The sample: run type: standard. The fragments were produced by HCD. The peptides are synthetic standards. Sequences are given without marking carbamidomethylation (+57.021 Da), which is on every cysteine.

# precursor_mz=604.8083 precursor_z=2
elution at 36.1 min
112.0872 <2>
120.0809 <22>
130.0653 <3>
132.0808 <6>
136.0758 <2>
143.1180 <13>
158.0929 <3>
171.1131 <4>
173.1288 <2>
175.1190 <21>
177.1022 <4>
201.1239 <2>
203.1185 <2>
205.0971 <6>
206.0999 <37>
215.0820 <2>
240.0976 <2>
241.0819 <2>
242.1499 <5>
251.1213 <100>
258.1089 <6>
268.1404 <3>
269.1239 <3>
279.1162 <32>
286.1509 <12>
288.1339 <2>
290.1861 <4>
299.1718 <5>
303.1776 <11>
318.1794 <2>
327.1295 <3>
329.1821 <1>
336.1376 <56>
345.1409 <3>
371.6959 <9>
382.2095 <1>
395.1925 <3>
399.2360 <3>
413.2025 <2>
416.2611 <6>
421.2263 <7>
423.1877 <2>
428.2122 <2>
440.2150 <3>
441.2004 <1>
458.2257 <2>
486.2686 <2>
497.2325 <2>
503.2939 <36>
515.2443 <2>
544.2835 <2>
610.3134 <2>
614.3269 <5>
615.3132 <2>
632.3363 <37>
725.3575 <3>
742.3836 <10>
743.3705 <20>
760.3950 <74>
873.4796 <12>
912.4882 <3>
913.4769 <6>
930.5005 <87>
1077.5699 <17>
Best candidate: MFGIQESIQR 99%
Mods: none | Elemental formula: C52H85N15O16S | Calculated mass: 1207.6019 Da | Mass error: +0.1 ppm | Explained intensity: 87% | Cleavages seen: 9 of 9 | Order taken from the database: none
Fragment annotation: 112.0872 immonium R-NH3, 120.0809 immonium F, 143.1180 internal-GI-CO, 158.0929 y1-NH3, 171.1131 internal-GI, 173.1288 internal-SI-CO, 175.1190 y1, 177.1022 internal-FG-CO, 201.1239 internal-SI, 205.0971 internal-FG, 240.0976 internal-QE-H2O, 242.1499 internal-IQ, 251.1213 a2, 258.1089 internal-QE, 279.1162 b2, 286.1509 y2-NH3, 299.1718 internal-GIQ, 303.1776 y2, 318.1794 internal-FGI, 327.1295 internal-QES-H2O, 329.1821 internal-SIQ, 336.1376 b3, 345.1409 internal-QES, 371.6959 y6-H2O++, 399.2360 y3-NH3, 416.2611 y3, 428.2122 internal-GIQE, 458.2257 internal-IQES, 486.2686 y4-NH3, 503.2939 y4, 614.3269 y5-H2O, 615.3132 y5-NH3, 632.3363 y5, 742.3836 y6-H2O, 743.3705 y6-NH3, 760.3950 y6, 873.4796 y7, 912.4882 y8-H2O, 913.4769 y8-NH3, 930.5005 y8, 1077.5699 y9